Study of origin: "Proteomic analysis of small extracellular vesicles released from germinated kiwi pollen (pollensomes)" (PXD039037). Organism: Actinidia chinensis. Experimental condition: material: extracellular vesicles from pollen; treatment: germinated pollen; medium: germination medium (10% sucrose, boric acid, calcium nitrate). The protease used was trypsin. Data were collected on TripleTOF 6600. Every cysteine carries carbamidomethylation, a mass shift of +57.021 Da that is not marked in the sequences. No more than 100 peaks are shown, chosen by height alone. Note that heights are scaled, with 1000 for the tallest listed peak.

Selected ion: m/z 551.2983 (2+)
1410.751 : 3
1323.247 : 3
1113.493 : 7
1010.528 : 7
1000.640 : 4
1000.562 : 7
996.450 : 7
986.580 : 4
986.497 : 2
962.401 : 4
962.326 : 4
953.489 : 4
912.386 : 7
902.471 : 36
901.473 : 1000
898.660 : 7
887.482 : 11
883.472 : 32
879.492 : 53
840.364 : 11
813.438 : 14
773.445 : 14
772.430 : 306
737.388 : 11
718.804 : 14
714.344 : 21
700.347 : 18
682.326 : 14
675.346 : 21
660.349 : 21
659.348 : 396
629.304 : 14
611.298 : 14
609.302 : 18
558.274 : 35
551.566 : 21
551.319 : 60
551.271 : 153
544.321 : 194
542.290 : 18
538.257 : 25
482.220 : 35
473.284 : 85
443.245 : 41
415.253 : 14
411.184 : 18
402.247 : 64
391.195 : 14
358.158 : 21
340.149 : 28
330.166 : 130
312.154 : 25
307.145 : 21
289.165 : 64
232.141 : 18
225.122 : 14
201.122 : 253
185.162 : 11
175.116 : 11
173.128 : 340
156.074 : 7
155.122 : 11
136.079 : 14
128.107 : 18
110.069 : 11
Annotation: 173.128 is a2, 175.116 is y1, 201.122 is b2, 232.141 is y2, 289.165 is y3, 312.154 is b3-H2O, 330.166 is b3, 340.149 is int(ELD-H2O), 358.158 is int(ELD), 402.247 is y4, 415.253 is a4, 443.245 is b4, 473.284 is y5, 542.290 is prec-H2O++, 544.321 is y6, 558.274 is b5, 611.298 is b6-H2O, 629.304 is b6, 659.348 is y7, 660.349 is y7 isotope, 700.347 is b7, 772.430 is y8, 813.438 is b8, 883.472 is y9-H2O, 901.473 is y9, 902.471 is y9 isotope
What it could be:
1. TVELDAALGGR | near certain, 99%
Modified residues: none
Calculated mass: 1100.5826 Da
Mass error: -0.5 ppm
Backbone bonds with an ion: 9 of 10
Precursor neutral mass: 1100.582 Da